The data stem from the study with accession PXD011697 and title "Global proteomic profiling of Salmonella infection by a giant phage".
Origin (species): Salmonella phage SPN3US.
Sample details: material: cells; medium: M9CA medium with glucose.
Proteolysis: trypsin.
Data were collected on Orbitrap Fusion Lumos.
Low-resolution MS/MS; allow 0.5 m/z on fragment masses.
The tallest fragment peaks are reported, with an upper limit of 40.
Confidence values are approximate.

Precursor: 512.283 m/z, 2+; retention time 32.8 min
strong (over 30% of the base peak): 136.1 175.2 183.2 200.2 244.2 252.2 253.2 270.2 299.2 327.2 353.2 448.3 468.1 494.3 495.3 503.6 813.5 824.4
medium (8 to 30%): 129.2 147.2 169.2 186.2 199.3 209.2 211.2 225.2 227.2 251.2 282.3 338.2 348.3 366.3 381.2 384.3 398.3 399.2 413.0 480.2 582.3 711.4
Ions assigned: y1-H2O+ = 129.2, y1+ = 147.2, b2-NH3+ = 183.2, b2+ = 200.2, y7++ = 413.0, p-H2O++ = 503.6, y5+ = 582.3, y6+ = 711.4, y7+ = 824.4
Match: AQIEHAVQK - 0.95
Monoisotopic mass: 1022.5509 Da | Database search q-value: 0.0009 | Neutral mass: 1022.551 Da | Order not shown by the fragments: A1-Q2, H5-Q8